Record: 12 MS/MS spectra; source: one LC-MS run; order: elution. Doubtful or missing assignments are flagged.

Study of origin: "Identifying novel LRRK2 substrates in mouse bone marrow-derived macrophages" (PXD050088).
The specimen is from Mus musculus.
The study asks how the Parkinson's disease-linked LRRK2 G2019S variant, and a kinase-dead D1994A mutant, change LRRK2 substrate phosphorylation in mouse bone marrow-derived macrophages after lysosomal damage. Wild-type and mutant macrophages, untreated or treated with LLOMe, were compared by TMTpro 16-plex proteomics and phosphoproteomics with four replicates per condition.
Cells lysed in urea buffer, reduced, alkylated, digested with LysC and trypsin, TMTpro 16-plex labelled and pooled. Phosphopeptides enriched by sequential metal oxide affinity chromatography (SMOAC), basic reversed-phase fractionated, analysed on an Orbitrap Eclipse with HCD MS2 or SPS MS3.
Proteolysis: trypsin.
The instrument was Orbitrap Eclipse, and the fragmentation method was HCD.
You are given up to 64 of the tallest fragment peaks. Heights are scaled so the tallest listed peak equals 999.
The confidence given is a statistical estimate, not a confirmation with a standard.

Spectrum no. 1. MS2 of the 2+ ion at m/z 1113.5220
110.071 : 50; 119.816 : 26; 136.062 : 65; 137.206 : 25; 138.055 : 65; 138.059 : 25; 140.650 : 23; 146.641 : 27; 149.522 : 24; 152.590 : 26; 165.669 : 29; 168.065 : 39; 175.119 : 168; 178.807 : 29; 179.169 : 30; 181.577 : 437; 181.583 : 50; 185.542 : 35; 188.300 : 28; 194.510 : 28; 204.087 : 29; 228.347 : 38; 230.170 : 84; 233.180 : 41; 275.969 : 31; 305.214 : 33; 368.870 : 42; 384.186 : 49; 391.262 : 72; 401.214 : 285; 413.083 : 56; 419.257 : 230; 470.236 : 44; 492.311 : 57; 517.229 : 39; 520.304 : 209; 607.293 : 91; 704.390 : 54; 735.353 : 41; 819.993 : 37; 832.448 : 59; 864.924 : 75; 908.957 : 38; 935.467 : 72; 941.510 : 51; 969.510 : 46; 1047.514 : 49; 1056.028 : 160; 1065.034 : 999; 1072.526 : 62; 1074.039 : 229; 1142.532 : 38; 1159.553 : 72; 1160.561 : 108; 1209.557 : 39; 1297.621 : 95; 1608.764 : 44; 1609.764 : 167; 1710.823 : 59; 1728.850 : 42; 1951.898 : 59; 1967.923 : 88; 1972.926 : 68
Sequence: (tmtpro)-NTPSQHSHSIQHS(ph)PER - secure
Protein match: Bcl-2-associated transcription factor 1 (Bclaf1, Q8K019)
Assignments: [(175.119, "y1"), (401.214, "y3"), (517.229, "y8++"), (419.257, "b1"), (520.304, "b2"), (704.390, "b4"), (832.448, "b5"), (969.510, "b6"), (384.186, "y3-NH3"), (470.236, "y4-H3PO4"), (607.293, "y5-H3PO4"), (735.353, "y6-H3PO4"), (935.467, "y8-H3PO4"), (1072.526, "y9-H3PO4"), (1159.553, "y10-H3PO4"), (1608.764, "y14-H3PO4"), (391.262, "a1"), (492.311, "a2"), (941.510, "a6"), (110.071, "immonium H"), (305.214, "tag ion")]

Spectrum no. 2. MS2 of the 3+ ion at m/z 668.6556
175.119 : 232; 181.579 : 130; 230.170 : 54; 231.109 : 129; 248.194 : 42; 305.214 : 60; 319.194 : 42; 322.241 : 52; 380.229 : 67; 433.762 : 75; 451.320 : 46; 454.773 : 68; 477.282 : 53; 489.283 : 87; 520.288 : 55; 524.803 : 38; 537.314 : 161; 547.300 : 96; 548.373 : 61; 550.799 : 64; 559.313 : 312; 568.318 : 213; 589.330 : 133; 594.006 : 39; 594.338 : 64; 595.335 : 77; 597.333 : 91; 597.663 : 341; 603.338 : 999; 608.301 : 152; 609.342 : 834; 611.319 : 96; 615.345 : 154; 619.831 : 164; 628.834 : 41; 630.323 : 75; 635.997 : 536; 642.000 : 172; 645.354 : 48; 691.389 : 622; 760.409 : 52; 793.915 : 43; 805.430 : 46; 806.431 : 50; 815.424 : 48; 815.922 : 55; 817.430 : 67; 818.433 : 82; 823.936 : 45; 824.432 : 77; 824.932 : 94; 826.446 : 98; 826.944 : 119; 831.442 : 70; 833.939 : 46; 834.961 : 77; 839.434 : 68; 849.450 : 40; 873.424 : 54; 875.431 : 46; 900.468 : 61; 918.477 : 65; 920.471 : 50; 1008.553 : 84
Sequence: (tmtpro)-YRQRS(ph)AS(ph)PGPPPAR - probable
Protein match: Splicing factor, arginine/serine-rich 19 (Scaf1, Q5U4C3)
Assignments: [(175.119, "y1"), (537.314, "y5"), (594.338, "y6"), (691.389, "y7"), (454.773, "b4++"), (520.288, "y5-NH3"), (760.409, "y8-H3PO4"), (831.442, "y9-H3PO4"), (489.283, "b5-H3PO4++"), (524.803, "b6-H3PO4++"), (608.301, "b7-H3PO4++"), (635.997, "prec-H3PO4+++"), (305.214, "tag ion")]

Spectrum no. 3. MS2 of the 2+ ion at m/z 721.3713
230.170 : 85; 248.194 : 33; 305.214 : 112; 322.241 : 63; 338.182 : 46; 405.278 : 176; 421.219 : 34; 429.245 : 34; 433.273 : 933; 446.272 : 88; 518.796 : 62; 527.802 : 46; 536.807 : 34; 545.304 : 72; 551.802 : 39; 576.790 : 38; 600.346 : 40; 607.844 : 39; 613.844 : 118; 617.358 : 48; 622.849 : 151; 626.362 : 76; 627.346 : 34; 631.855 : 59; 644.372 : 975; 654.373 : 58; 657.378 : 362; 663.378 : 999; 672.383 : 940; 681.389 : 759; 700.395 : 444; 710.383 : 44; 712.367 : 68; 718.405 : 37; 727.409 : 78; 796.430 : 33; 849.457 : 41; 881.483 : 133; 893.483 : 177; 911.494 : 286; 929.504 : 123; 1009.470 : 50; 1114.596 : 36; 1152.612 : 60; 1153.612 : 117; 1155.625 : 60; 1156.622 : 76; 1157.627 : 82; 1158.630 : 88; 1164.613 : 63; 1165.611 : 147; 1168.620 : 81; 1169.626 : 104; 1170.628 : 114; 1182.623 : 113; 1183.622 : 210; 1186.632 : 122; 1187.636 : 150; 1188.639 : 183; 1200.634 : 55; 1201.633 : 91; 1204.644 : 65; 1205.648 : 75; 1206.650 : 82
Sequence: (tmtpro)-QPST(ph)PTRTAV - secure
Protein match: Dual specificity mitogen-activated protein kinase kinase 2 (Map2k2, Q63932)
Assignments: [(446.272, "y4"), (644.372, "y6"), (1009.470, "y9"), (433.273, "b1"), (617.358, "b3"), (576.790, "b7++"), (429.245, "y4-NH3"), (626.362, "y6-H2O"), (627.346, "y6-NH3"), (727.409, "y7-H3PO4"), (911.494, "y9-H3PO4"), (700.395, "b4-H3PO4"), (527.802, "b7-H3PO4++"), (613.844, "b9-H3PO4++"), (405.278, "a1"), (672.383, "prec-H3PO4++"), (712.367, "prec-H2O++"), (305.214, "tag ion")]

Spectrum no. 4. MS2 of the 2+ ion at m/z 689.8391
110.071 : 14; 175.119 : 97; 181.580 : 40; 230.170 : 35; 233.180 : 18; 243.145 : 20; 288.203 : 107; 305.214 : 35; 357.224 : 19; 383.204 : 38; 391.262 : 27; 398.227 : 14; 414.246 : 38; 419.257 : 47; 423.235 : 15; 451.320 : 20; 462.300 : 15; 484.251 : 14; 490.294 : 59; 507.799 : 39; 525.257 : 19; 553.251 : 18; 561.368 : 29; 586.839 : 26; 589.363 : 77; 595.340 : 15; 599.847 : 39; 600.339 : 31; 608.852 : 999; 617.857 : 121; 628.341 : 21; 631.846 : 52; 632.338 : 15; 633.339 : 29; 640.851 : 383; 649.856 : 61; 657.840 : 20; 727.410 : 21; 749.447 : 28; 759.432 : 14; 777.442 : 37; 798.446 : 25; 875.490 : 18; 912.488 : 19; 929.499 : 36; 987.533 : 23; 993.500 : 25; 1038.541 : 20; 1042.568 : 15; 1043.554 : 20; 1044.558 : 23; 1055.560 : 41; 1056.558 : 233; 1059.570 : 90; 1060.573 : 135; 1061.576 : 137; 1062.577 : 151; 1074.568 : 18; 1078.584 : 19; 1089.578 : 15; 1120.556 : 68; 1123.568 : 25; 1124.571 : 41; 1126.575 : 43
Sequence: (tmtpro)-NAVTSM(ox)S(ph)IR - probable
Protein match: Hyccin (Hycc1, Q6P9N1)
Assignments: [(175.119, "y1"), (288.203, "y2"), (419.257, "b1"), (490.294, "b2"), (589.363, "b3"), (777.442, "b5"), (357.224, "y3-H3PO4"), (759.432, "b5-H2O"), (993.500, "b7-H3PO4"), (391.262, "a1"), (462.300, "a2"), (561.368, "a3"), (749.447, "a5"), (640.851, "prec-H3PO4++"), (657.840, "prec-CH4SO++"), (305.214, "tag ion")]

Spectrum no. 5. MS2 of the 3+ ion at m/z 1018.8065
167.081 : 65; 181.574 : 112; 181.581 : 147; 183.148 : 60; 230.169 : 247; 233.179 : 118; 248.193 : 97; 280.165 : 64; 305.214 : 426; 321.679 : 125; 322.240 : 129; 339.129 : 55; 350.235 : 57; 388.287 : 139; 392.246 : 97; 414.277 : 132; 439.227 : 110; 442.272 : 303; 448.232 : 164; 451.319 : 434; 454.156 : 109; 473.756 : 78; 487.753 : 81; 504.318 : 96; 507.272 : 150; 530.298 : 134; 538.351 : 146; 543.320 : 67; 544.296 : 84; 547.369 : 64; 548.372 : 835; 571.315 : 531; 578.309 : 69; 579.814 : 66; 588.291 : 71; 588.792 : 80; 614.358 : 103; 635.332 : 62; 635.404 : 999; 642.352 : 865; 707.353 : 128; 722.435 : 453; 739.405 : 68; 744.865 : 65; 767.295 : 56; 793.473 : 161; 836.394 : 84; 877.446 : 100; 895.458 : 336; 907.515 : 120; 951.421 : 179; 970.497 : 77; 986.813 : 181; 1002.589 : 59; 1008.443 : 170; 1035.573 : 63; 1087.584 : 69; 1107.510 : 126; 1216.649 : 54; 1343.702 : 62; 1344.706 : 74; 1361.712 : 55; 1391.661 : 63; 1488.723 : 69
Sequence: (tmtpro)-HEAPSS(ph)PLSGQPC(cam)GDDQNASPSK(tmtpro) - favoured / (tmtpro)-HEAPS(ph)SPLSGQPC(cam)GDDQNASPSK(tmtpro) - outside chance
Same sequence; the site is what is uncertain.
Protein match: Nuclear receptor corepressor 1 (Ncor1, Q60974)
Assignments for the leading candidate: [(451.319, "y1"), (538.351, "y2"), (635.404, "y3"), (722.435, "y4"), (793.473, "y5"), (907.515, "y6"), (1035.573, "y7"), (442.272, "b1"), (571.315, "b2"), (642.352, "b3"), (321.679, "b3++"), (739.405, "b4"), (895.458, "b6-H3PO4"), (448.232, "b6-H3PO4++"), (414.277, "a1"), (543.320, "a2"), (614.358, "a3"), (305.214, "tag ion")]

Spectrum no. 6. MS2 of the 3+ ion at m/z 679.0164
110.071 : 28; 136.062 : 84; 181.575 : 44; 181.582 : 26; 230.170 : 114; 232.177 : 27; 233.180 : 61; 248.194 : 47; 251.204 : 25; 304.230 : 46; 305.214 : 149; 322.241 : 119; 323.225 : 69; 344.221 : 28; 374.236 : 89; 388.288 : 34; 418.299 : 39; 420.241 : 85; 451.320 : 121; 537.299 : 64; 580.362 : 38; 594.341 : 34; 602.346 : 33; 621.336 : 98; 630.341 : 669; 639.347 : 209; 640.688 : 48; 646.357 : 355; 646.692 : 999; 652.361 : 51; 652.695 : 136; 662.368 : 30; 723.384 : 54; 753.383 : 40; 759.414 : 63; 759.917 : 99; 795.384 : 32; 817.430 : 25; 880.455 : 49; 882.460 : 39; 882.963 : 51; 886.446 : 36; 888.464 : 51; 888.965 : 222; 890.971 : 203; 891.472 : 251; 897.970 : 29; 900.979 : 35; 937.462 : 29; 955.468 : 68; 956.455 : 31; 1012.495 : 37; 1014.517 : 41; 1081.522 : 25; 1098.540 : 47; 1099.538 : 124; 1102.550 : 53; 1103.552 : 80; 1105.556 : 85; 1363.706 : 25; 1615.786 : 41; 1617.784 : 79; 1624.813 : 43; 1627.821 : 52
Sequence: (tmtpro)-DLS(ph)LERDNQEK(tmtpro) - probable
Protein match: AI607873 protein (Ifi207, B2RWU7)
Assignments: [(451.320, "y1"), (580.362, "y2"), (1615.786, "y10"), (420.241, "b1"), (759.414, "y10-H3PO4++"), (602.346, "b3-H3PO4"), (1081.522, "b6-NH3"), (646.357, "prec-H3PO4+++"), (305.214, "tag ion"), (759.917, "y10-H3PO4++ isotope")]

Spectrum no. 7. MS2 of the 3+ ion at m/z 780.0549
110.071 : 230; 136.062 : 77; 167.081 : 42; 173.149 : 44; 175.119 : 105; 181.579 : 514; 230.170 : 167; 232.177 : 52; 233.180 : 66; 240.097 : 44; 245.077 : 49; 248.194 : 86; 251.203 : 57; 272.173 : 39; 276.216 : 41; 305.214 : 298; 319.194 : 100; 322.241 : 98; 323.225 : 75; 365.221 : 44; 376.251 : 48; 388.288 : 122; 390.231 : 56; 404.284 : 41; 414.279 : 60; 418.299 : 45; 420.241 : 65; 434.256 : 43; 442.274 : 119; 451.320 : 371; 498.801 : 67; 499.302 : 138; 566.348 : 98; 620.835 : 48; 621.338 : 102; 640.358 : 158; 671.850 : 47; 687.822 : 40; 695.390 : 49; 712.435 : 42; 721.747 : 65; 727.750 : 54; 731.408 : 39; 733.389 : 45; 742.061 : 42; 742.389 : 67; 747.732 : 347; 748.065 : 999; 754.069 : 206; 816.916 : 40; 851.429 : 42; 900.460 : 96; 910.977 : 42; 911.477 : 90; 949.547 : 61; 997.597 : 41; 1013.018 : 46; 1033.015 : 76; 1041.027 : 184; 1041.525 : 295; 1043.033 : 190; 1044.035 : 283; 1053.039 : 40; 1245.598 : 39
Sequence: (tmtpro)-HVS(ph)FQDEDEIVRINPR - probable
Protein match: Sprouty-related, EVH1 domain-containing protein 1 (Spred1, Q924S8)
Assignments: [(175.119, "y1"), (272.173, "y2"), (499.302, "y4"), (498.801, "y8++"), (620.835, "y10++"), (742.389, "y12++"), (442.274, "b1"), (414.279, "a1"), (110.071, "immonium H"), (305.214, "tag ion")]

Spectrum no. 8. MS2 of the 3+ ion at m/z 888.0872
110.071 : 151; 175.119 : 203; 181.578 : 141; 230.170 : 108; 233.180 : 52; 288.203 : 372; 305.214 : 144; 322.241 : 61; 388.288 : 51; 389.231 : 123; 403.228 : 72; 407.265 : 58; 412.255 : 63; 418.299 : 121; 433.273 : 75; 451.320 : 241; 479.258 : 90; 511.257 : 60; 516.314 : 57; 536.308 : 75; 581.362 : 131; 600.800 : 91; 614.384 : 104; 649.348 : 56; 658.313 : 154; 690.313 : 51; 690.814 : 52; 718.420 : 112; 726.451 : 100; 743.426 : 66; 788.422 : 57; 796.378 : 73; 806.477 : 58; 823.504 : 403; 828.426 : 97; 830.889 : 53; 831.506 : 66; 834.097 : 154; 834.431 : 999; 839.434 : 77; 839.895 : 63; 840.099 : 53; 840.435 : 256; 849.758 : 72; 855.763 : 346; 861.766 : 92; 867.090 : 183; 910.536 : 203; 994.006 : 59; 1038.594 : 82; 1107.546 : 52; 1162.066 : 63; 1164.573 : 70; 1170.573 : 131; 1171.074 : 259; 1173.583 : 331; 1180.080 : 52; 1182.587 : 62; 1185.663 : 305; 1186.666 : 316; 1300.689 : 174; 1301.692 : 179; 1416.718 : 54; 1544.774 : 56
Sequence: (tmtpro)-QSERM(ox)S(ph)QDDFQSPPIVELR - secure
Protein match: Engulfment and cell motility protein 2 (Elmo2, Q8BHL5)
Assignments: [(175.119, "y1"), (288.203, "y2"), (516.314, "y4"), (726.451, "y6"), (823.504, "y7"), (412.255, "y7++"), (910.536, "y8"), (1038.594, "y9"), (1185.663, "y10"), (1300.689, "y11"), (433.273, "b1"), (649.348, "b3"), (403.228, "b4++"), (806.477, "y7-NH3"), (788.422, "b4-NH3"), (511.257, "b6-H3PO4++"), (690.313, "b9-H3PO4++"), (407.265, "int(PPIV)"), (536.308, "int(PPIVE)"), (305.214, "tag ion"), (690.814, "b9-H3PO4++ isotope"), (1186.666, "y10 isotope"), (1301.692, "y11 isotope")]

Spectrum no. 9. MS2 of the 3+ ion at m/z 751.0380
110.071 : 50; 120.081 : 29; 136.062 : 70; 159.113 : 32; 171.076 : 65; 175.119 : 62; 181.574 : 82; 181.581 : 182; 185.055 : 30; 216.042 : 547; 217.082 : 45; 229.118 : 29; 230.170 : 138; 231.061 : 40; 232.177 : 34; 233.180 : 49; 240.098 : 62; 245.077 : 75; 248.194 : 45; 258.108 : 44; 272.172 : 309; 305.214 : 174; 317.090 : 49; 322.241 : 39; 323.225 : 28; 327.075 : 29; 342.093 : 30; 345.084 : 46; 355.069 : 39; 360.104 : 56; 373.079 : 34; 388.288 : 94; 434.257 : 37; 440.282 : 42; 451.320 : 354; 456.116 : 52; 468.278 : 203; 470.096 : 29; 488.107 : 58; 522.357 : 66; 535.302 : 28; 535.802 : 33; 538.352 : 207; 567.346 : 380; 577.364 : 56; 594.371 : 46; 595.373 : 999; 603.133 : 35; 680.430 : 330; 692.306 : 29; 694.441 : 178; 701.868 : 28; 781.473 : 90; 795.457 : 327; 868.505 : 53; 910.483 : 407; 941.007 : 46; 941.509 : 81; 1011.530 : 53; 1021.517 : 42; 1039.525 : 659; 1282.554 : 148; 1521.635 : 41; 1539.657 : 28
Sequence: (tmtpro)-YVLDDEY(ph)TSSVGSK(tmtpro) - probable
Protein match: Tyrosine-protein kinase BTK (Btk, P35991)
Assignments: [(451.320, "y1"), (538.352, "y2"), (595.373, "y3"), (694.441, "y4"), (781.473, "y5"), (868.505, "y6"), (468.278, "b1"), (567.346, "b2"), (680.430, "b3"), (795.457, "b4"), (910.483, "b5"), (1039.525, "b6"), (1282.554, "b7"), (577.364, "y3-H2O"), (1021.517, "b6-H2O"), (1539.657, "b10-H2O"), (440.282, "a1"), (1011.530, "a6"), (217.082, "int(DE-CO)"), (229.118, "int(LD)"), (231.061, "int(DD)"), (245.077, "int(DE)"), (317.090, "int(Y(ph)T-CO)"), (327.075, "int(Y(ph)T-H2O)"), (342.093, "int(DDE-H2O)"), (345.084, "int(Y(ph)T)"), (355.069, "int(EY(ph)-H2O)"), (360.104, "int(DDE)"), (373.079, "int(EY(ph))"), (470.096, "int(DEY(ph)-H2O)"), (488.107, "int(DEY(ph))"), (603.133, "int(DDEY(ph))"), (216.042, "immonium Y(ph)"), (305.214, "tag ion")]

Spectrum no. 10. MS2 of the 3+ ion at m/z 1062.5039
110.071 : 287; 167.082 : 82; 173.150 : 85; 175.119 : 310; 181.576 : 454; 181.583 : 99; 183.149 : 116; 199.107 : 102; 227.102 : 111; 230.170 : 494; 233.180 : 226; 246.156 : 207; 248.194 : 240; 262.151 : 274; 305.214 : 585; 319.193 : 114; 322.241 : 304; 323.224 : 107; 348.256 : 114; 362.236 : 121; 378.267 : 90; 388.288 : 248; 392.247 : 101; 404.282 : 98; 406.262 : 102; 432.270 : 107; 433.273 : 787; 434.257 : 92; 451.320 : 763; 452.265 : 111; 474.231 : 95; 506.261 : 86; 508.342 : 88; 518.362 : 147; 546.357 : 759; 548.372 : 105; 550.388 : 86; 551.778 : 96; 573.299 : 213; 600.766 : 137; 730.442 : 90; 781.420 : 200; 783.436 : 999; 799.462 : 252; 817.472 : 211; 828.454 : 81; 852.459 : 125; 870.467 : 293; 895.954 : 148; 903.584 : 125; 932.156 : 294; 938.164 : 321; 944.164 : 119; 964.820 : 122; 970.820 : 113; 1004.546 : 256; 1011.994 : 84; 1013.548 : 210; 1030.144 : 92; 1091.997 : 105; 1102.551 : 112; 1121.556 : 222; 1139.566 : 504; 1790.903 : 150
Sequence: (tmtpro)-QIPSS(ph)PLQQPAS(ph)PNHPGDSPLPTEAR - probable
Protein match: Supervillin (Svil, Q8K4L3)
Assignments: [(175.119, "y1"), (246.156, "y2"), (573.299, "y5"), (783.436, "y7"), (870.467, "y8"), (1139.566, "y11"), (433.273, "b1"), (546.357, "b2"), (730.442, "b4"), (852.459, "y8-H2O"), (1121.556, "y11-H2O"), (799.462, "b5-H3PO4"), (1091.997, "b17-H2O++"), (518.362, "a2"), (110.071, "immonium H"), (305.214, "tag ion")]

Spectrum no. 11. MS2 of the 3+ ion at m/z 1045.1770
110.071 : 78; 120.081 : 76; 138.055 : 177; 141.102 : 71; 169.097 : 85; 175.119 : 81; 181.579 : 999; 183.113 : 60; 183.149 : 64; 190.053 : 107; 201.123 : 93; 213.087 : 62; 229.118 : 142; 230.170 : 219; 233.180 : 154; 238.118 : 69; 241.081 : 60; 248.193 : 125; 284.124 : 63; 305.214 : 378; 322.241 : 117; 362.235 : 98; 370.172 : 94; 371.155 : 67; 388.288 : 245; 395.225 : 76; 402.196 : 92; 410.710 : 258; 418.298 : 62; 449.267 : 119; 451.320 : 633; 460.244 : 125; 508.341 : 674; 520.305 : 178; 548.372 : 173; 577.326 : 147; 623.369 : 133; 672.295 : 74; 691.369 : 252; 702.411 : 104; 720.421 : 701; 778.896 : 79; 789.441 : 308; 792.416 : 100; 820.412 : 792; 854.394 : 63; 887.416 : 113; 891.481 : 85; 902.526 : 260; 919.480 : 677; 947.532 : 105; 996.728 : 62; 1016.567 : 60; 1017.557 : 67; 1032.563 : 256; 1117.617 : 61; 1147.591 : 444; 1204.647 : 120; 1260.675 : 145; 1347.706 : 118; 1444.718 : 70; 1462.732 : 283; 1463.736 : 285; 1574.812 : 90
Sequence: (tmtpro)-GSAGNEVIDLSDPASNSTNLS(ph)PDGK(tmtpro) - secure
Protein match: NEDD4-binding protein 1 (N4bp1, Q6A037)
Assignments: [(451.320, "y1"), (508.341, "y2"), (623.369, "y3"), (720.421, "y4"), (887.416, "y5"), (362.235, "b1"), (449.267, "b2"), (520.305, "b3"), (577.326, "b4"), (691.369, "b5"), (820.412, "b6"), (919.480, "b7"), (1032.563, "b8"), (1147.591, "b9"), (1260.675, "b10"), (1347.706, "b11"), (1462.732, "b12"), (702.411, "y4-H2O"), (789.441, "y5-H3PO4"), (395.225, "y5-H3PO4++"), (902.526, "y6-H3PO4"), (1016.567, "y7-H3PO4"), (1117.617, "y8-H3PO4"), (1204.647, "y9-H3PO4"), (1444.718, "b12-H2O"), (792.416, "a6"), (891.481, "a7"), (141.102, "int(PA-CO)"), (169.097, "int(PA)"), (183.113, "int(LS-H2O)"), (201.123, "int(LS)"), (213.087, "int(DP)"), (229.118, "int(EV)"), (284.124, "int(DPA)"), (370.172, "int(PASN)"), (371.155, "int(SDPA)"), (305.214, "tag ion"), (1463.736, "b12 isotope")]

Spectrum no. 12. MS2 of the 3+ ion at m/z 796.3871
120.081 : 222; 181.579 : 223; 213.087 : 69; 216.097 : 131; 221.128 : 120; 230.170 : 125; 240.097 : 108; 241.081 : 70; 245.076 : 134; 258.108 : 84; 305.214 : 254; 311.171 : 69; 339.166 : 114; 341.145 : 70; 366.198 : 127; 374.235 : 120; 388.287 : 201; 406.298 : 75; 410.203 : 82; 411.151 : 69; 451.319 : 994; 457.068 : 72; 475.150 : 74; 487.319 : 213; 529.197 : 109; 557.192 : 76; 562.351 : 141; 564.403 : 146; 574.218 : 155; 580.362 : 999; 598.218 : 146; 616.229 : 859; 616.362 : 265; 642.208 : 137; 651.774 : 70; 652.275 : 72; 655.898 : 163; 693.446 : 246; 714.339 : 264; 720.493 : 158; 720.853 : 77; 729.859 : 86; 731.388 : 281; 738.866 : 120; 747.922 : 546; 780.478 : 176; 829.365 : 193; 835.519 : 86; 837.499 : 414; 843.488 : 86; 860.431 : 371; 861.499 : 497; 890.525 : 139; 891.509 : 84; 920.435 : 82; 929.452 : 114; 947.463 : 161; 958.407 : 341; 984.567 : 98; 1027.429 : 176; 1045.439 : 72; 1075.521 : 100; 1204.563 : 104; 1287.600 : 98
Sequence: (tmtpro)-S(ph)LEDESQETFGSLEK(tmtpro) - secure
Protein match: Nestin (Nes, Q6P5H2)
Assignments: [(451.319, "y1"), (580.362, "y2"), (693.446, "y3"), (780.478, "y4"), (837.499, "y5"), (984.567, "y6"), (714.339, "b3"), (829.365, "b4"), (958.407, "b5"), (1045.439, "b6"), (562.351, "y2-H2O"), (487.319, "b2-H3PO4"), (616.362, "b3-H3PO4"), (731.388, "b4-H3PO4"), (860.431, "b5-H3PO4"), (947.463, "b6-H3PO4"), (1027.429, "b6-H2O"), (1075.521, "b7-H3PO4"), (1204.563, "b8-H3PO4"), (216.097, "int(SQ)"), (240.097, "int(QE-H2O)"), (245.076, "int(ED)"), (258.108, "int(QE)"), (120.081, "immonium F"), (305.214, "tag ion")]